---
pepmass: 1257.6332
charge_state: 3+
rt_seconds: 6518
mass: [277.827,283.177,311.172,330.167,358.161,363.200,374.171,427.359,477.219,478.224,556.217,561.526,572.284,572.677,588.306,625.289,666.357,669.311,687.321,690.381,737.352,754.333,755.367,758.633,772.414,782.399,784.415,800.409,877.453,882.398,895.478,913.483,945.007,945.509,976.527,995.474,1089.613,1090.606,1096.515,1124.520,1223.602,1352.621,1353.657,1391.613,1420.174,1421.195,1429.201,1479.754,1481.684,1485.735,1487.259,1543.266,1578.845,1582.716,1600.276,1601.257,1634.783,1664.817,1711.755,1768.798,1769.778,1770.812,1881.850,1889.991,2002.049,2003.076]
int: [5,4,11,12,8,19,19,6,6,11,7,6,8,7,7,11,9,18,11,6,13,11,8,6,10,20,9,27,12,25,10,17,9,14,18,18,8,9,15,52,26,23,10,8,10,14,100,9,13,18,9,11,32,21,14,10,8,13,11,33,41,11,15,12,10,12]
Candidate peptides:
  LSELEDLLPSRPEVPNVIGETEEVELQEFDSTR selected as M+1 [0.70]
  LSELEDLLPSRPEVPDVIGETEEVELQEFDSTR [0.20]
Measured neutral mass: 3769.878 Da (M+1 peak)
Matched peaks (best match): {"int VPN": 311.172, "b_3": 330.167, "int LED": 358.161, "y_3": 363.200, "y_4": 478.224, "b_5": 572.284, "y_5": 625.289, "int PSRPEV": 666.357, "b_6-H2O": 669.311, "b_6": 687.321, "y_6": 754.333, "b_7-H2O": 782.399, "b_7": 800.409, "y_7": 882.398, "b_16^2": 895.478, "b_8": 913.483, "b_17^2": 945.007, "b_17^2 M+1": 945.509, "y_8": 995.474, "y_19^2": 1096.515, "y_9": 1124.520, "y_10": 1223.602, "y_11": 1352.621, "y_25-H2O^2": 1420.174, "y_25^2": 1429.201, "b_13": 1479.754, "y_12": 1481.684, "y_26^2": 1485.735, "b_14": 1578.845, "y_13": 1582.716, "y_14": 1711.755, "y_15": 1768.798, "y_16": 1881.850, "b_18": 2002.049}

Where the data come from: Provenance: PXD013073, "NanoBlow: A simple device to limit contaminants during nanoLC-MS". Sample source (organism): Mus musculus. Sample conditions: material: brain tryptic digest; dose: 100 ng peptide injected. Protein digestion was performed with trypsin. Run on Q Exactive, fragmented with HCD.